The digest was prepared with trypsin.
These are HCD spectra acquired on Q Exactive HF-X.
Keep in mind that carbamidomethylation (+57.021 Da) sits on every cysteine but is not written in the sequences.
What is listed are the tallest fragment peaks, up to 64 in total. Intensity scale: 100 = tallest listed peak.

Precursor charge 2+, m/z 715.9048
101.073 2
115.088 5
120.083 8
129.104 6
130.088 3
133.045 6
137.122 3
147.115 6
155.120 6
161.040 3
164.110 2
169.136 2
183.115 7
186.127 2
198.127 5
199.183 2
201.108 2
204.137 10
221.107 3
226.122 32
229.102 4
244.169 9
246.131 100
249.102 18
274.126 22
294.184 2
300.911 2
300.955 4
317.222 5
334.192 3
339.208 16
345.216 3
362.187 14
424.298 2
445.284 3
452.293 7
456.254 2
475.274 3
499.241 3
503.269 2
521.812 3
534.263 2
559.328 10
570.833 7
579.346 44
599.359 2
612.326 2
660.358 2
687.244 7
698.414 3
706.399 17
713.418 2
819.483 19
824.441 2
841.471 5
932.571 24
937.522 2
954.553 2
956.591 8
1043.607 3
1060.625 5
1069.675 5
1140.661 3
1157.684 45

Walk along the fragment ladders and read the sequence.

The precursor ion (m/z 715.9048, charge 2+) has a neutral mass of 1429.795 Da.

Series: y; read from: C-terminus; start: water plus a proton (19.018):
y1 147.115: +128.097 = K
y2 204.137: +57.022 = G
y3 317.222: +113.085 = L/I
y4 445.284: +128.062 = Q
y5 559.328: +114.044 = N
y6 706.399: +147.071 = F
y7 819.483: +113.084 = L/I
y8 932.571: +113.088 = L/I
y9 1060.625: +128.054 = Q
y10 1157.684: +97.059 = P
Going from the last y ion to the whole peptide (MH+): 273.12 = a gap that fits C(+57.02) + L/I, or S + W (order open)

b ions in order from the N-terminus, measured from a proton (1.007):
b2 274.126: +273.119 = a gap that fits C(+57.02) + L/I, or S + W (order open)
b4 499.241: +225.115 = a gap that fits P + Q (order open)
b5 612.326: +113.085 = L/I

Result: <273.119>PQLLFNQLGK, incomplete where a mass is shown. Leu and Ile weigh the same, so both are written L.

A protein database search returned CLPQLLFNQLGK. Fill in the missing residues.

Gap 273.119 -> C[Carbamidomethyl]L (273.115)
Peptide mass: 1429.775 Da (calculated).

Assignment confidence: 99%
Identified fragments:
* 101.073 = immonium Q
* 120.083 = immonium F
* 129.104 = y1-H2O
* 130.088 = y1-NH3
* 133.045 = a1
* 147.115 = y1
* 186.127 = y2-H2O
* 198.127 = internal PQ-CO
* 204.137 = y2
* 226.122 = internal PQ
* 246.131 = a2
* 274.126 = b2
* 317.222 = y3
* 339.208 = internal LPQ
* 445.284 = y4
* 452.293 = internal LPQL
* 499.241 = b4
* 503.269 = internal LFNQ
* 559.328 = y5
* 570.833 = y10-NH3^2+
* 579.346 = y10^2+
* 612.326 = b5
* 706.399 = y6
* 819.483 = y7
* 932.571 = y8
* 1043.607 = y9-NH3
* 1060.625 = y9
* 1140.661 = y10-NH3
* 1157.684 = y10